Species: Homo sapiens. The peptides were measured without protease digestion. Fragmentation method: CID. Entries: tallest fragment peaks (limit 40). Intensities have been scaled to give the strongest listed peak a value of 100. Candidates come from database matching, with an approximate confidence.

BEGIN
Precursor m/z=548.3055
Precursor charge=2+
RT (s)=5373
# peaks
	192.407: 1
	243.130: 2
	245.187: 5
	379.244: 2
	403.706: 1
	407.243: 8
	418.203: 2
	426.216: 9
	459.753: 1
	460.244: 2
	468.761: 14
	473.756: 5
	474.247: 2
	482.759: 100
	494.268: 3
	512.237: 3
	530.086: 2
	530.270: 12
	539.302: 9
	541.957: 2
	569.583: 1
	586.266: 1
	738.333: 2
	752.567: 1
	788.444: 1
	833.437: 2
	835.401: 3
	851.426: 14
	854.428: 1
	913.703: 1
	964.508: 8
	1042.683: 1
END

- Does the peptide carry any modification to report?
  No, there is none to report.

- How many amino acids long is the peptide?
  Residues: 9.

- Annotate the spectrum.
  245.187 is y2 +LL, 854.428 is y7, 379.244 is b3 +KLH, 494.268 is b4 +D, 738.333 is b6 +ED, 851.426 is b7 +L, 426.216 is b7++, 964.508 is b8 +L, 482.759 is b8++, 473.756 is b8-H2O++, 474.247 is b8-NH3++, 539.302 is precursor-H2O++

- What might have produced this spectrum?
  KLHDEDLLL
Est. probability: 99%

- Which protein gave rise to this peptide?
  Bifunctional UDP-N-acetylglucosamine 2-epimerase/N-acetylmannosamine kinase (GNE, Q9Y223), residues 602 to 610.

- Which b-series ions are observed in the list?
  b3, b4, b6, b7 and b8.